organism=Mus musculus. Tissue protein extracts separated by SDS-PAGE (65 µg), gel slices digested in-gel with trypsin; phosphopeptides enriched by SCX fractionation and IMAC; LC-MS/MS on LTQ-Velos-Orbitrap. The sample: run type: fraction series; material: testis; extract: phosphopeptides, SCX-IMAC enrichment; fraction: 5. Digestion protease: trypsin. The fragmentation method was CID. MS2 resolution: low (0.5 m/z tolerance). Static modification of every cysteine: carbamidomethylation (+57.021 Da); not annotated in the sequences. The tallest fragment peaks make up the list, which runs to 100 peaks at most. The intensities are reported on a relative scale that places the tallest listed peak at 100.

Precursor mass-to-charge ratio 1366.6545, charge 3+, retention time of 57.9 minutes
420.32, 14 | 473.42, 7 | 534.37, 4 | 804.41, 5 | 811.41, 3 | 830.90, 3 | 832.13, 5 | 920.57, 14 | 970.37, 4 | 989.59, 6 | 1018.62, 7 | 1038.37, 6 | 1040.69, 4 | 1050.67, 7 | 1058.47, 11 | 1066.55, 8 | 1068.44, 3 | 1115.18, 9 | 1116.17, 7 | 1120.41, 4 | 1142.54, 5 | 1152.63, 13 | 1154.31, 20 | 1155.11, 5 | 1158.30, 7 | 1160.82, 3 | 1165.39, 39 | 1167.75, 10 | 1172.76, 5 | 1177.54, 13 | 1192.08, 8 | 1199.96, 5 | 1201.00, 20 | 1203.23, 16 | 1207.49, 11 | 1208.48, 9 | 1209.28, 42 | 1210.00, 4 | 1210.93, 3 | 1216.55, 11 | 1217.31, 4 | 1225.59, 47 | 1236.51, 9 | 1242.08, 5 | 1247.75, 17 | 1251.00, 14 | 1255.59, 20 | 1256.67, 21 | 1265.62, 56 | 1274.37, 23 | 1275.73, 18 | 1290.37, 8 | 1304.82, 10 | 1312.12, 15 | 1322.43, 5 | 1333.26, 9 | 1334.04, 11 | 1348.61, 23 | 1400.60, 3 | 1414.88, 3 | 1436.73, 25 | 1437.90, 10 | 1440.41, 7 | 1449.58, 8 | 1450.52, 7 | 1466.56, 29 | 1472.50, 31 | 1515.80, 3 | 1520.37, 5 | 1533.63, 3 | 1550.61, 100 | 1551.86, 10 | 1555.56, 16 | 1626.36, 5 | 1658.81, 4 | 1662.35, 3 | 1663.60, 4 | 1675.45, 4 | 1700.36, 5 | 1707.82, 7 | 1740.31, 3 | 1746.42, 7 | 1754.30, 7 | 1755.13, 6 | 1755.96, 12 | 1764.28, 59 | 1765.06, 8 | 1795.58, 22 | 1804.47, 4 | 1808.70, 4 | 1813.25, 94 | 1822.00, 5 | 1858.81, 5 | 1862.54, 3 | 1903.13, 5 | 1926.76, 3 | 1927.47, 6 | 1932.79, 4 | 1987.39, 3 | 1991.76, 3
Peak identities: y8 = 970.37, y10 = 1154.31, y11 = 1225.59, y14 = 1550.61, y15 = 1663.60, y20(2+) = 1120.41, y22(2+) = 1192.08, y23(2+) = 1255.59, y27(2+) = 1466.56, y33(2+) = 1813.25, b18 = 1858.81, b20(2+) = 1058.47, b22(2+) = 1167.75, y11-H2O = 1207.49, y12-H2O = 1322.43, y14-NH3 = 1533.63, y32-H2O(2+) = 1755.96, b11-H3PO4 = 1068.44, b12-H3PO4 = 1165.39, b24-H2O(2+) = 1265.62, b30-H3PO4(2+) = 1515.80, b30-H2O(2+) = 1555.56, b37-H3PO4(2+) = 1927.47, b24(2+) or b25-H3PO4(2+) = 1274.37, y36(3+) or y24(2+) = 1304.82, y13-NH3 or b27(2+) = 1436.73, parent-H3PO4(3+) = 1334.04, y11-H2O isotope = 1208.48
Top candidate: GQSTVPPCTAS(ph)PEPVKAAEQMSTLPIDAPSPLENLEQK (prob. 75%); or GQSTVPPCT(ph)ASPEPVKAAEQMSTLPIDAPSPLENLEQK (prob. 15%)
The site of the modification is ambiguous.
Protein match: Microtubule-associated protein 4 (Map4, P27546)
Residues: 588-625
Species: Mus musculus
Neutral mass: 4096.942 Da